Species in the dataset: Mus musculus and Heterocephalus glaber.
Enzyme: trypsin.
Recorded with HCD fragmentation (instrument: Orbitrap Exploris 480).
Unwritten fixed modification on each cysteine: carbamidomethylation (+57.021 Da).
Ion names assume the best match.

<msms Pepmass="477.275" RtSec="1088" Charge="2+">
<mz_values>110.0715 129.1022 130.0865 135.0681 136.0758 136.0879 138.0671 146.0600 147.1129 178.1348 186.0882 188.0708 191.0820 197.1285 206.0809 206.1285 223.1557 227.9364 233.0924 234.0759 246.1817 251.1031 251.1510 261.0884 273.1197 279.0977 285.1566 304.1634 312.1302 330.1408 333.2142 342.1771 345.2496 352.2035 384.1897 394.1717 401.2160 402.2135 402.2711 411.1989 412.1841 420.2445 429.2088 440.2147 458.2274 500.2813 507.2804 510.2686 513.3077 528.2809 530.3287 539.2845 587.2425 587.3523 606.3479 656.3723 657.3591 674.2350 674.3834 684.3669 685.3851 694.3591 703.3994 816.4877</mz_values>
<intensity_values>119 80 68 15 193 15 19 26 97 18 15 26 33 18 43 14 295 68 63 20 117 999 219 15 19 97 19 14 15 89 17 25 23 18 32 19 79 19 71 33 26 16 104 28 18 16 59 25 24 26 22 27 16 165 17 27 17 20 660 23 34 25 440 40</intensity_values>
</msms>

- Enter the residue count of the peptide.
  It has 9 residues.

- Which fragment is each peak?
  147.1129 y1 +K
246.1817 y2 +V
333.2142 y3 +S
420.2445 y4 +S
507.2804 y5 +S
606.3479 y6 +V
703.3994 y7 +P
352.2035 y7 2+
816.4877 y8 +L
251.1510 b2 +HL
129.1022 y1-H2O
130.0865 y1-NH3
685.3851 y7-H2O
223.1557 a2
458.2274 int PVSSS
110.0715 imm H

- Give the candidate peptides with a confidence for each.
  HLPVSSSVK
Conf.: 99%

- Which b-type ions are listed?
  b2.

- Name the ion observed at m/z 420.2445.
  m/z 420.2445 is identified as y4, representing the last 4 residues (SSVK), charge 1+.

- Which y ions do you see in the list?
  y1, y2, y3, y4, y5, y6, y7 and y8.